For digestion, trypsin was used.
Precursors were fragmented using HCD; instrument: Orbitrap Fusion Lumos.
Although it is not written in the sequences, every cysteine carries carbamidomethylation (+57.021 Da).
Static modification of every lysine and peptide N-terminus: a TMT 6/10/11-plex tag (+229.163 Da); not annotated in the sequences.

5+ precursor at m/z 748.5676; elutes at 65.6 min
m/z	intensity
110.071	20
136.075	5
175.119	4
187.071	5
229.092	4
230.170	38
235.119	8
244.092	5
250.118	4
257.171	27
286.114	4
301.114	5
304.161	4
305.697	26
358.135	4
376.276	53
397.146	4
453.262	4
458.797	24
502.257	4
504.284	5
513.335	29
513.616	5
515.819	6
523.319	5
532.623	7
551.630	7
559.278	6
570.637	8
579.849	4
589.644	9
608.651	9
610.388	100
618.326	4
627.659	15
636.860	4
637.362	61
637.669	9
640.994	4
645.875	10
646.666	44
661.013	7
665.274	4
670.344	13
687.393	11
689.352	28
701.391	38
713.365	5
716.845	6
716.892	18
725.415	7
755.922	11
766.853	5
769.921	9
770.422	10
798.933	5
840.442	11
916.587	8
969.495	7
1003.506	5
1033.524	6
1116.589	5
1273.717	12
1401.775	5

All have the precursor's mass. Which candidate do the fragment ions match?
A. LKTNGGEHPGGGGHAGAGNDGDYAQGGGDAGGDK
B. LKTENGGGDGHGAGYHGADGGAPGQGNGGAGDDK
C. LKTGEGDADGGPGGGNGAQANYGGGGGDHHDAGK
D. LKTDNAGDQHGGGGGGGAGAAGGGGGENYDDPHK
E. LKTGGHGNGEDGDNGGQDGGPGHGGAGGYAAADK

D

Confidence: almost certain
What each peak is:
610.388	y3
637.362	b8^2
376.276	y1
646.666	b17^3
701.391	b9^2
230.170	intact tag
513.335	y2
689.352	b19^3
257.171	y2^2
305.697	y3^2
458.797	b4^2
110.071	imm. H
627.659	b16^3
670.344	b18^3
1273.717	b8
840.442	y5
770.422	b10^2 M+1
608.651	b15^3
589.644	b14^3
769.921	b10^2
235.119	int(PH)
570.637	b13^3
916.587	b4
551.630	b12^3
969.495	b17^2
532.623	b11^3
725.415	y4
559.278	y7^2
1033.524	b19^2
515.819	b5^2
513.616	b10^3
187.071	int(GE)
1401.775	b9
136.075	imm. Y
301.114	int(DNA)
244.092	int(DQ)
1003.506	y6
358.135	int(DNAG)
579.849	b7^2
502.257	y6^2
229.092	int(GGGG)